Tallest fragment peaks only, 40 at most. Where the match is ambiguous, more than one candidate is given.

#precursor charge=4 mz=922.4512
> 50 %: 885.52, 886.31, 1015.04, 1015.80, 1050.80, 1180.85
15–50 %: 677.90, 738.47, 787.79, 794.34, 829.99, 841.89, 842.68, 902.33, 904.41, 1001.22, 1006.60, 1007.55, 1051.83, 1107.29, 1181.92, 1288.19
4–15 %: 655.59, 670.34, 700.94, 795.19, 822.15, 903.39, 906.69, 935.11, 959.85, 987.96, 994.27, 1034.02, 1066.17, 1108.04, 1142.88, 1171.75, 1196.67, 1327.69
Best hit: LLQDSLGGNSQTIM(ox)IAC(cam)VSPSDRDFM(ox)ETLNTLK
Conf.: fairly high, 90%
Precursor error: +3.2 ppm
Backbone bonds with an ion: 8 of 32
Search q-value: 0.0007
Measured neutral mass: 3685.776 Da
Stretches of unproven order: L1-L6, G7-I13, P20-K33
Ions assigned: 670.34 = b6 | 700.94 = y18^3+ | 787.79 = y20^3+ | 829.99 = b16^2+ | 841.89 = y14^2+ | 885.52 = y15^2+ | 935.11 = y16^2+ | 959.85 = b18^2+ | 1006.60 = y27^3+ | 1015.04 = y17^2+ | 1050.80 = y18^2+ | 1107.29 = y19^2+ | 1180.85 = y20^2+ | 1196.67 = b12-H2O | 1327.69 = b13

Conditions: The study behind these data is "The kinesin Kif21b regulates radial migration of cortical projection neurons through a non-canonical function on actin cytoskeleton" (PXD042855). This sample is of Mus musculus origin. Experimental condition: material: brain cortex; time: embryonic day 18. The proteins had been digested by trypsin. The measurements used Orbitrap Exploris 480 as the mass spectrometer and CID for fragmentation. The fragment scans are low resolution (about ±0.5 m/z).